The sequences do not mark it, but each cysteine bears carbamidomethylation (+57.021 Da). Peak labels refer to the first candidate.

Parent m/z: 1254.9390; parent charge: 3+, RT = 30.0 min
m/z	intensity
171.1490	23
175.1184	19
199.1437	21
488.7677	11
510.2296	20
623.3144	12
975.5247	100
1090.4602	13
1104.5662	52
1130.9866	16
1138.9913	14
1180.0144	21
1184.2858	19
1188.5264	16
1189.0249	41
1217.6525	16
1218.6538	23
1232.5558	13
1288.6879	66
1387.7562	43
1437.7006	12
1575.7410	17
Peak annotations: 171.1490 (a(2)); 175.1184 (y(1)); 199.1437 (b(2)); 510.2296 (y(4)); 623.3144 (y(5)); 975.5247 (y(9)); 1104.5662 (y(10)); 1138.9913 (b(21)^2); 1180.0144 (b(22)-NH3^2); 1188.5264 (b(22)^2); 1189.0249 (b(22)^2 iso1); 1217.6525 (y(11)); 1218.6538 (y(11) iso1); 1288.6879 (y(12)); 1387.7562 (y(13)); 1575.7410 (b(15))
Rank 1: VVETGGNSFAAEREQWDDGNNVVALEPGVVIGYDR (45%) or VVETGGNSFAAEREQWDDGNNVVAIEPGVVIGYDR (45%)
Mass alone cannot separate the I and L versions.

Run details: Sample conditions: material: biological traces on historical clothing; extract: SDS-PAGE single band, trypsin digest. For digestion, trypsin was used. For these measurements the instrument was Orbitrap Astral.